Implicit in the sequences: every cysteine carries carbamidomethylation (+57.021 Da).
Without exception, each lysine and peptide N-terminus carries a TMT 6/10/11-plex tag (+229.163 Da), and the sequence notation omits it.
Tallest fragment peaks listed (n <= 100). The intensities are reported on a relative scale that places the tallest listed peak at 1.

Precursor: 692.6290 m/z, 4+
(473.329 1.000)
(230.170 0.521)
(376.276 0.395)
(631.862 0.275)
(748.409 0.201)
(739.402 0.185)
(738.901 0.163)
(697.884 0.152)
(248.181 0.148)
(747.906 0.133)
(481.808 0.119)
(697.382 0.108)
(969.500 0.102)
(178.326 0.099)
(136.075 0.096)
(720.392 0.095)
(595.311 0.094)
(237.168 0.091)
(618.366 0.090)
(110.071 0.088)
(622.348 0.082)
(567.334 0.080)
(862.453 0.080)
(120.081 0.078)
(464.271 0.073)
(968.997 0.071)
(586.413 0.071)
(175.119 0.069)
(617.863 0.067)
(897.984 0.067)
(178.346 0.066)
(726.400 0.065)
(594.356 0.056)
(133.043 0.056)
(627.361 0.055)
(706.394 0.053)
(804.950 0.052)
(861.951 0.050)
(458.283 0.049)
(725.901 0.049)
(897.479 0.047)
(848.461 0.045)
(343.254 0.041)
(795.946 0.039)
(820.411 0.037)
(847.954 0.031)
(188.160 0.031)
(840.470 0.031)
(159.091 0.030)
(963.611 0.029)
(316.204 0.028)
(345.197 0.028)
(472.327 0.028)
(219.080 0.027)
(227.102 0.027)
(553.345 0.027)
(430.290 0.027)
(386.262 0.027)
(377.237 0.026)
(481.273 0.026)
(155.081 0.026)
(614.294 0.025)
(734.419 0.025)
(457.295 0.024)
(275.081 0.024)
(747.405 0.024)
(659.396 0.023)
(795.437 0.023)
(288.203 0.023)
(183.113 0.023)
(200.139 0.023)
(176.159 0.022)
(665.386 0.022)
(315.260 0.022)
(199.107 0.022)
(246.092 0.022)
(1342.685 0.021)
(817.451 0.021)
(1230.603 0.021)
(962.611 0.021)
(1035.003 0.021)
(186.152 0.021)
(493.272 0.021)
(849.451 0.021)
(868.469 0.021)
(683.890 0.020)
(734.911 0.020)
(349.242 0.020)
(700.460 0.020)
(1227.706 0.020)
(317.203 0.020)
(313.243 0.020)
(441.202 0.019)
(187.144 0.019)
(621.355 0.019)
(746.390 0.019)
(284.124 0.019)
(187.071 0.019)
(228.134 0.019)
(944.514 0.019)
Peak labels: 376.276 y1, 473.329 y2, 237.168 y2(2+), 586.413 y3, 700.460 y4, 377.237 b1, 464.271 b2, 595.311 b3, 627.361 b7(2+), 720.392 b9(2+), 861.951 b12(2+), 968.997 b14(2+), 349.242 a1, 284.124 internal-EGP, 120.081 imm F, 230.170 whole tag, 862.453 b12(2+) iso1, 969.500 b14(2+) iso1
Proposed peptides:
1. FSMPGFKGEGPEVDMNLPK, 90%
Mods: only the fixed ones | Formula: C117[13C]12H202N25[15N]3O34S2 | Share of listed intensity explained: 41% | Protein: Neuroblast differentiation-associated protein AHNAK (AHNAK, Q09666) | Protein positions: 1518-1536 | Taxon: Homo sapiens | Measured neutral mass: 2766.487 Da

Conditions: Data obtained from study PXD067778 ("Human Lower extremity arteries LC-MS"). organism=Homo sapiens. Conditions of this sample: material: lower extremity artery. Digest: trypsin. Acquisition: HCD on TripleTOF 5600.